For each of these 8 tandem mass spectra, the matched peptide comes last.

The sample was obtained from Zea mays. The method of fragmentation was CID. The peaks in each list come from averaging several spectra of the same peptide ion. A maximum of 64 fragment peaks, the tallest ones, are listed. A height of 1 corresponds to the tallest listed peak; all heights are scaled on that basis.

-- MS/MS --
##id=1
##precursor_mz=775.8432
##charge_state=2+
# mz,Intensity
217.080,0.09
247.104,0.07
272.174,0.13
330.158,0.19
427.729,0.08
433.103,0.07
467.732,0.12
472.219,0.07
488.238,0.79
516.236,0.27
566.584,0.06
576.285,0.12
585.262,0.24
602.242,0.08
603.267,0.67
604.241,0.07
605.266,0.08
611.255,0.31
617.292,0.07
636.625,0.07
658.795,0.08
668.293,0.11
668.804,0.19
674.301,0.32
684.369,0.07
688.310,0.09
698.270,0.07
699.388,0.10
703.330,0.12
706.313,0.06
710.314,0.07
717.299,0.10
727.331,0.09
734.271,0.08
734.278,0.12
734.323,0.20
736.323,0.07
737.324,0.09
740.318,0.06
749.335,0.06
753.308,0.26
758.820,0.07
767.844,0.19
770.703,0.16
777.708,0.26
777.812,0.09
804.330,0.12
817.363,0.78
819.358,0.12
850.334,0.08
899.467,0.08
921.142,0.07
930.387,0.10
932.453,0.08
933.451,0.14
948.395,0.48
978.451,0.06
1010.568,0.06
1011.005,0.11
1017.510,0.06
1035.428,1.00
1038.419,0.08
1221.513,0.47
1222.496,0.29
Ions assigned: 488.238 y4, 817.363 y7, 1035.428 y9, 1221.513 y10, 611.255 y10^2+, 217.080 b2, 330.158 b3, 516.236 b4, 603.267 b5, 734.323 b6, 948.395 b8, 602.242 y10-H2O^2+, 658.795 y11-H2O^2+, 585.262 b5-H2O, 930.387 b8-H2O, 706.313 a6, 1222.496 y10 iso1
Peptide: SEIWSMDVDPSER
Estimated confidence: 0.99
PTMs: none | Bonds covered: 7 of 12

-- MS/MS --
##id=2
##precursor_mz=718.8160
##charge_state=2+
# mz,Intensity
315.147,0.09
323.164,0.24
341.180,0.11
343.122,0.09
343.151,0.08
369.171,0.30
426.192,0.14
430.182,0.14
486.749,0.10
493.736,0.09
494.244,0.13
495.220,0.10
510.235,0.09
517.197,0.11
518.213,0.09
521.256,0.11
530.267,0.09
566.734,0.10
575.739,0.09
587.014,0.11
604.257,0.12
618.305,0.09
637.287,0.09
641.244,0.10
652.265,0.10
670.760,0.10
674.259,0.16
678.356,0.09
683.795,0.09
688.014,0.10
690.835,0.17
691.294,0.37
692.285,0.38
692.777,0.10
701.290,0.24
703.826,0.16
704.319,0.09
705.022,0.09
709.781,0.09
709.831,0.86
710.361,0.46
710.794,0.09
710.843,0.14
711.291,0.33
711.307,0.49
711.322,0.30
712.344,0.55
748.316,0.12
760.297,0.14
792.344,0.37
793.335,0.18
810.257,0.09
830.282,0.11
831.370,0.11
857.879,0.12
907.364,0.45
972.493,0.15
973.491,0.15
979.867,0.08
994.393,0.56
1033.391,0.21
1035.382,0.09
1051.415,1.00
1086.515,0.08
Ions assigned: 604.257 y5, 691.294 y6, 792.344 y7, 907.364 y8, 994.393 y9, 1051.415 y10, 575.739 y11^2+, 674.259 y6-NH3, 1033.391 y10-H2O, 517.197 y10-H2O^2+, 566.734 y11-H2O^2+, 369.171 b4-NH3, 426.192 b5-NH3, 709.781 precursor-H2O^2+, 793.335 y7 iso1
Peptide: QGTVGSDTSNDAER
Estimated confidence: 0.99
PTMs: none | Bonds covered: 7 of 13

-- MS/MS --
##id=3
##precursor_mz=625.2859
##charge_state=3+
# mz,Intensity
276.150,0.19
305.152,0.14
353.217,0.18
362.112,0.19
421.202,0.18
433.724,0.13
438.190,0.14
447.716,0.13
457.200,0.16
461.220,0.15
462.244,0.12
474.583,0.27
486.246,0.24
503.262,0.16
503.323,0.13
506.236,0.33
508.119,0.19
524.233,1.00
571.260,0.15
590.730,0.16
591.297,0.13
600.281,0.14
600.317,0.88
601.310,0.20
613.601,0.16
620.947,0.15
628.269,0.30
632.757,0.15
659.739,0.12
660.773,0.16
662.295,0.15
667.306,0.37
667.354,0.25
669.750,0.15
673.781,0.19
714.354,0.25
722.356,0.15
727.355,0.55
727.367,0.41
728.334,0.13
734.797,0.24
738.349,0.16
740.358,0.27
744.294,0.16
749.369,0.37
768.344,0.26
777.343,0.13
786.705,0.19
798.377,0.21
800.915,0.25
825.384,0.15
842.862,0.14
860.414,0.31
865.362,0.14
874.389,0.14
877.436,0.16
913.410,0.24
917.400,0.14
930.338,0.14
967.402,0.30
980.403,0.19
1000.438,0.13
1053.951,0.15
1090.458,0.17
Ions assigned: 503.262 y4, 600.317 y5, 714.354 y6, 874.389 y7, 628.269 b5, 727.355 b6, 798.377 b7, 913.410 b8, 457.200 b8^2+, 1000.438 b9, 486.246 y4-NH3, 600.281 a5, 362.112 internal SC[+57.0215]N, 601.310 y5 iso1
Peptide: RPDC[+57.0215]VVADSC[+57.0215]NPWAAR
Estimated confidence: 0.99
PTMs: carbamidomethylation on C4 and carbamidomethylation on C10 | Bonds covered: 8 of 15

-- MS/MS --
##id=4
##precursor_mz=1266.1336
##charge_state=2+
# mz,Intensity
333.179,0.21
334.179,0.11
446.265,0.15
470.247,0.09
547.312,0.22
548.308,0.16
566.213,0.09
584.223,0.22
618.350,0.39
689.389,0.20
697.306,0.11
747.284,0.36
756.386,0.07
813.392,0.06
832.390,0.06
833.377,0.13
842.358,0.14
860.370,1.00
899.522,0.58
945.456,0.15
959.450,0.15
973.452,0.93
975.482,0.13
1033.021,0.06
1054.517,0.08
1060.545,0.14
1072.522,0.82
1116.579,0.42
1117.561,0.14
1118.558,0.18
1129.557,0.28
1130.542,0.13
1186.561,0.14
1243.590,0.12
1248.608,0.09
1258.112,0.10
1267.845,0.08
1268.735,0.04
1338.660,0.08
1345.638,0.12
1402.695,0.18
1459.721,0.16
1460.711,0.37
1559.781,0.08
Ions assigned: 333.179 y3, 446.265 y4, 547.312 y5, 618.350 y6, 689.389 y7, 899.522 y9, 1116.579 y11, 1345.638 y14, 1402.695 y15, 1459.721 y16, 584.223 b5, 747.284 b6, 860.370 b7, 973.452 b8, 1072.522 b9, 1129.557 b10, 1186.561 b11, 1243.590 b12, 566.213 b5-H2O, 842.358 b7-H2O, 1054.517 b9-H2O, 945.456 a8, 548.308 y5 iso1, 1130.542 b10 iso1
Peptide: TGFYDYIIVGGGTAGC[+57.0215]PLAATLSAR
Estimated confidence: 0.99
PTMs: carbamidomethylation on C16 | Bonds covered: 15 of 24

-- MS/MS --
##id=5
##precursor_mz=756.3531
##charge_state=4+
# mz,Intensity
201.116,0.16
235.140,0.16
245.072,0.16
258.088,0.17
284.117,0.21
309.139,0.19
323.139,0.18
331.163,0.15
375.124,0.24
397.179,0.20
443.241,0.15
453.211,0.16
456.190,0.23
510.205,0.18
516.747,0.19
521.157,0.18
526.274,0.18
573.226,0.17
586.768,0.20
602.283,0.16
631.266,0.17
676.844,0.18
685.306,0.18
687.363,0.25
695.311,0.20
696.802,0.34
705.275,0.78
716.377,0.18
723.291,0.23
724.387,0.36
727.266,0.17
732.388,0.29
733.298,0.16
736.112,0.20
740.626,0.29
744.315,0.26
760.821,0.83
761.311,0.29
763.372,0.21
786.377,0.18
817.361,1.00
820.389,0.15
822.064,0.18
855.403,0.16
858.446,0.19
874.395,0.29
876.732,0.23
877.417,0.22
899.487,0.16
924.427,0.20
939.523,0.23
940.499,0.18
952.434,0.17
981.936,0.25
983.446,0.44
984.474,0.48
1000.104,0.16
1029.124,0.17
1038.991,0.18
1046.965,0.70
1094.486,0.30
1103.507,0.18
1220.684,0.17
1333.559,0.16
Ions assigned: 820.389 y7, 983.446 y8, 631.266 y10^2+, 695.311 y12^2+, 760.821 y13^2+, 817.361 y14^2+, 924.427 y16^2+, 981.936 y17^2+, 705.275 b7, 1094.486 y19-NH3^2+, 375.124 internal MGAD, 443.241 internal DTLL, 761.311 y13^2+ iso1
Peptide: SC[+57.0215]ISEGAIIEDTLLMGADYYETEADKK
Estimated confidence: 0.90
PTMs: carbamidomethylation on C2 | Bonds covered: 9 of 26

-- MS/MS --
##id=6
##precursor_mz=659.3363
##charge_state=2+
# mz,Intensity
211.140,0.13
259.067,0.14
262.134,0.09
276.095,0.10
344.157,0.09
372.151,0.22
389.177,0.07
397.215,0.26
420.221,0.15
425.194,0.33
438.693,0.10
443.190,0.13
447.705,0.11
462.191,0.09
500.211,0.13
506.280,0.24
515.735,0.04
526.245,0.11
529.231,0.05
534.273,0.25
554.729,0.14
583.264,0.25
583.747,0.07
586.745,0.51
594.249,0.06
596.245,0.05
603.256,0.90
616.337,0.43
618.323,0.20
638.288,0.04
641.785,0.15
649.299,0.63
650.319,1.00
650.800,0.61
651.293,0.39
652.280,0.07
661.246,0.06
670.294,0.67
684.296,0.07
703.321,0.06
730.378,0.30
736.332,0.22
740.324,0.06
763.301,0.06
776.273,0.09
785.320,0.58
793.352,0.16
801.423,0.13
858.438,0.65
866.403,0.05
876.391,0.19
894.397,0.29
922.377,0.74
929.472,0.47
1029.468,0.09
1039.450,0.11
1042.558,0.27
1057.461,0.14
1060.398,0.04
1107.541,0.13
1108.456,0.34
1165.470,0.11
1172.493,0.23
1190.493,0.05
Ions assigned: 420.221 y3, 616.337 y5, 730.378 y6, 801.423 y7, 858.438 y8, 929.472 y9, 1042.558 y10, 276.095 b2, 389.177 b3, 259.067 b2-NH3, 372.151 b3-NH3, 443.190 b4-NH3, 500.211 b5-NH3, 684.296 b7-H2O, 1107.541 b11-CH4SO, 650.319 precursor-H2O^2+, 650.800 precursor-NH3^2+, 651.293 precursor-NH3^2+ iso1
Peptide: QM[+15.9949]IAGANPVC[+57.0215]IK
Estimated confidence: 0.99
PTMs: oxidation on M2 and carbamidomethylation on C10 | Bonds covered: 7 of 11

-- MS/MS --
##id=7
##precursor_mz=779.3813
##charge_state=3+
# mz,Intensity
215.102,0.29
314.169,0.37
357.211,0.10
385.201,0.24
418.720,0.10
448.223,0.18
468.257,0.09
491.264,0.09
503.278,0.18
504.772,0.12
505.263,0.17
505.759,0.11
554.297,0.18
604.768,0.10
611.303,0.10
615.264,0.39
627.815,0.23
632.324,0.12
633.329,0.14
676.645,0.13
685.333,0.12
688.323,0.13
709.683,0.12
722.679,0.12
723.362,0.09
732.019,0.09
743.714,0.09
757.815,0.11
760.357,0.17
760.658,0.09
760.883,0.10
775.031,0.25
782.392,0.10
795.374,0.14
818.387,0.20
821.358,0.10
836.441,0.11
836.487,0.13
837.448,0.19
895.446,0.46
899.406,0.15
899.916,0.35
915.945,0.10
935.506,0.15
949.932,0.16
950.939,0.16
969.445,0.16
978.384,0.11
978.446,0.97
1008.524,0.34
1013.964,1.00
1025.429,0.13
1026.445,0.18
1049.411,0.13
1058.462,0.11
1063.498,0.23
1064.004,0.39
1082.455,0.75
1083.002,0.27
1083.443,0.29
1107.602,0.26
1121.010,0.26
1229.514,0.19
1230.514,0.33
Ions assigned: 503.278 y4, 632.324 y5, 795.374 y6, 1025.429 y8, 1082.455 y9, 1229.514 y10, 615.264 y10^2+, 895.446 b9, 448.223 b9^2+, 1008.524 b10, 504.772 b10^2+, 1107.602 b11, 554.297 b11^2+, 1083.443 y9 iso1
Peptide: TAPAKPAEELVFGDDYEDLQK
Estimated confidence: 0.90
PTMs: none | Bonds covered: 8 of 20

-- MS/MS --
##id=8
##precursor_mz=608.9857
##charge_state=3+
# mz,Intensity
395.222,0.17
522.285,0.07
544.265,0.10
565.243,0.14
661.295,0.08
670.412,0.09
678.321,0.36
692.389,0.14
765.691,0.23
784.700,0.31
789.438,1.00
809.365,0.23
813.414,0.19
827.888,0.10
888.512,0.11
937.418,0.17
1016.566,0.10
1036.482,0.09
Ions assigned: 522.285 y4, 692.389 y6, 789.438 y7, 395.222 y7^2+, 888.512 y8, 1016.566 y9, 565.243 b5, 678.321 b6, 809.365 b7, 937.418 b8, 1036.482 b9, 661.295 b6-NH3, 544.265 internal PGLFE
Peptide: QNHANIMQVPGLFEVK
Estimated confidence: 0.90
PTMs: none | Bonds covered: 7 of 15